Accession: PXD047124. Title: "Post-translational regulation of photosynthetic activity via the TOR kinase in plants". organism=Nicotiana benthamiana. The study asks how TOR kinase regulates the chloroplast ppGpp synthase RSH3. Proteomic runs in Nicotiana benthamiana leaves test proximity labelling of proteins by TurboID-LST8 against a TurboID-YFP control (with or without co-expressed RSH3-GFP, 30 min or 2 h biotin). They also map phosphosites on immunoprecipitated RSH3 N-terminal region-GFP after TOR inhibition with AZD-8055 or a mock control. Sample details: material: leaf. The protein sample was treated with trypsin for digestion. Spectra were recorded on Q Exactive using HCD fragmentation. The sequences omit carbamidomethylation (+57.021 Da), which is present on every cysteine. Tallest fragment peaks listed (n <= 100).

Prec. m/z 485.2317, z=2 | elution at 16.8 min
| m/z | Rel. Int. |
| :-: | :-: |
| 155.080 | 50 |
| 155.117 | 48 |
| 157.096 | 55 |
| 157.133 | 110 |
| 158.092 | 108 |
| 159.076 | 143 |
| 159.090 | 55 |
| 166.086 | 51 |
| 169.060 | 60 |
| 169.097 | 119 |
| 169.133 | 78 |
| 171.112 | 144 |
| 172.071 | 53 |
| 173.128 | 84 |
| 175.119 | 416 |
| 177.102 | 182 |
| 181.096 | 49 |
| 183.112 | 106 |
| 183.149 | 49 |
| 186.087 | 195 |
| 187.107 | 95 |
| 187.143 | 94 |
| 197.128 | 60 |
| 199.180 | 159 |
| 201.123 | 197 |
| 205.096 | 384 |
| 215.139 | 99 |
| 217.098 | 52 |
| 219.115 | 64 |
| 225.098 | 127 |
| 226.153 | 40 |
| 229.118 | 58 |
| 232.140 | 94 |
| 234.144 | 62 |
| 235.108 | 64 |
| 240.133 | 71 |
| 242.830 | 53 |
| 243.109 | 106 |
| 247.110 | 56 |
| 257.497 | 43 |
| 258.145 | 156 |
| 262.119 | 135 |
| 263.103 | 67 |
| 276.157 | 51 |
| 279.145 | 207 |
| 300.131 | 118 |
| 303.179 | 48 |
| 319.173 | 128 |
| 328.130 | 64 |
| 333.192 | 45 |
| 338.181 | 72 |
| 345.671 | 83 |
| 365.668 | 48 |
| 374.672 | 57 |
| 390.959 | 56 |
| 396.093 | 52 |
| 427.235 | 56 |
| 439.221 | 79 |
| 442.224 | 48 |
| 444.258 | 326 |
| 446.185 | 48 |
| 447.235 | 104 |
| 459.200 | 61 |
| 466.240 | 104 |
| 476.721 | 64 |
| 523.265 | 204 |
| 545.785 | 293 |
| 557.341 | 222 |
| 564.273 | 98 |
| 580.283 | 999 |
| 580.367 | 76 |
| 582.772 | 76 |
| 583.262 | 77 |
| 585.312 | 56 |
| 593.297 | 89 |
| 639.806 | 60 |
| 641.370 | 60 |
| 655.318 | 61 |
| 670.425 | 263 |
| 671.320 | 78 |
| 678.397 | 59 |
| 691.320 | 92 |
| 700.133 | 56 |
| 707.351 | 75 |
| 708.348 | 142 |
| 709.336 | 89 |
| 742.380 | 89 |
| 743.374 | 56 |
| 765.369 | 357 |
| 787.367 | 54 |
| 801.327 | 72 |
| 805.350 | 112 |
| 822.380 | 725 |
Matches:
1) FGGQGGFSGR: high, 99%
Elemental formula: C42H60N14O13
Calculated mass: 968.4464 Da
Precursor error: +2.5 ppm
Precursor neutral mass: 968.449 Da
Identified fragments: 175.119 = y1 +R | 232.140 = y2 +G | 319.173 = y3 +S | 466.240 = y4 +F | 523.265 = y5 +G | 580.283 = y6 +G | 708.348 = y7 +Q | 765.369 = y8 +G | 822.380 = y9 +G | 205.096 = b2 +FG | 262.119 = b3 +G | 158.092 = y1-NH3 | 691.320 = y7-NH3 | 345.671 = y7-H2O++ | 374.672 = y8-NH3++ | 805.350 = y9-NH3 | 177.102 = a2 | 476.721 = p-NH3++ | 243.109 = int. GGQ | 300.131 = int. GGQG